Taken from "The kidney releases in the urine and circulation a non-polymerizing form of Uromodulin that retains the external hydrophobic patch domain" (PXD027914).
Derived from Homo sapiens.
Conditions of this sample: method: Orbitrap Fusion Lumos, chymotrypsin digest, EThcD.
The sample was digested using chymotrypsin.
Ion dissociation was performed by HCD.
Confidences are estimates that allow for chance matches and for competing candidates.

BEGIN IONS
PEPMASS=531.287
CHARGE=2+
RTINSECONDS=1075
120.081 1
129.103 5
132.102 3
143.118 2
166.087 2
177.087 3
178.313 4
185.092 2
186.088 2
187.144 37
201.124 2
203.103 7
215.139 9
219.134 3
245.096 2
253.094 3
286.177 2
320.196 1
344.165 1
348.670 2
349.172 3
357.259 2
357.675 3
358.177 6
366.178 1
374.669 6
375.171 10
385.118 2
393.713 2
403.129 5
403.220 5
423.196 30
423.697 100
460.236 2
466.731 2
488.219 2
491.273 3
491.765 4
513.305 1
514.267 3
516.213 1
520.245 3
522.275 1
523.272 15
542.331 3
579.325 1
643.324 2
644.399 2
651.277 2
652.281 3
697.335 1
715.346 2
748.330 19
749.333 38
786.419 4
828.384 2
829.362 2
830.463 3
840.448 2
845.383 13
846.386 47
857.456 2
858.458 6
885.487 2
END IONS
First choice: KTALQPM(+15.99)VSA
ID confidence: 40%
Other candidates: something else [60%]
Annotated peaks: 177.09 [y2]; 320.20 [b6^2]; 393.71 [b7^2]; 423.20 [y4]; 520.25 [y5]; 542.33 [b5]; 786.42 [b7]; 885.49 [b8]